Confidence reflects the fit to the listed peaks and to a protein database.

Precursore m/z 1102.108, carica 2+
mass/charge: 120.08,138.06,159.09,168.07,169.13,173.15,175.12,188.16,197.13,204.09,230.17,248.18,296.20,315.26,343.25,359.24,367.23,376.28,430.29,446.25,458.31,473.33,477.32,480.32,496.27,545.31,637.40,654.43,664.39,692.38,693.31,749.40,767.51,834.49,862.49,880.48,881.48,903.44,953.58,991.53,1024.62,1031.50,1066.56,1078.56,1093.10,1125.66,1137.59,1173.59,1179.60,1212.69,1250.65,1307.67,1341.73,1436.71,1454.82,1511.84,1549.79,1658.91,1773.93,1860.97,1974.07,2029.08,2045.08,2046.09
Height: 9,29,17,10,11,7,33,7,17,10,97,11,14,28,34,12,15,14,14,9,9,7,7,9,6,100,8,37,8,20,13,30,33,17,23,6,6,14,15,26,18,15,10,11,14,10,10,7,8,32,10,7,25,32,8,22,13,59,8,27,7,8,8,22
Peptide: (+229.16)-LSDFGLESTAGEIPVVAIR - secure
Modifications: a TMT 6/10/11-plex tag on the N-terminus
Chemical formula: C96[13C]4H164N23[15N]O31
Calculated mass: 2202.2099 Da
Share of listed intensity explained: 77%
Cleavages seen: 16 of 18
Protein match: Protein disulfide-isomerase A3 (PDIA3, P30101)
Protein positions: 311-329
Organism: Homo sapiens
Order not shown by the fragments: P14-V15, A17-I18
Annotation: 120.08 imm. F, 169.13 int PV-CO, 175.12 y1, 197.13 int PV, 230.17 whole tag, 296.20 int PVV, 315.26 a1, 343.25 b1, 359.24 y3, 367.23 int PVVA, 430.29 b2, 458.31 y4, 480.32 int PVVAI, 545.31 b3, 637.40 y6-NH3, 654.43 y6, 664.39 a4, 692.38 b4, 749.40 b5, 767.51 y7, 834.49 a6, 862.49 b6, 953.58 y9, 991.53 b7, 1024.62 y10, 1078.56 b8, 1093.10 precursor-H2O²⁺, 1125.66 y11, 1212.69 y12, 1250.65 b10, 1307.67 b11, 1341.73 y13, 1436.71 b12, 1454.82 y14, 1511.84 y15, 1549.79 b13, 1658.91 y16, 1773.93 y17, 1860.97 y18

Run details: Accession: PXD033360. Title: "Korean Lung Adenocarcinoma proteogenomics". In terms of species, the sample is from Homo sapiens. The sample: material: lung tissue; clinical group: never-smoker lung adenocarcinoma without EGFR or ALK alteration; extract: tryptic peptides, high-pH reversed-phase fraction, global proteome; fraction: 20. Proteins were proteolysed with trypsin. MS2 spectra: HCD, acquired on Q Exactive.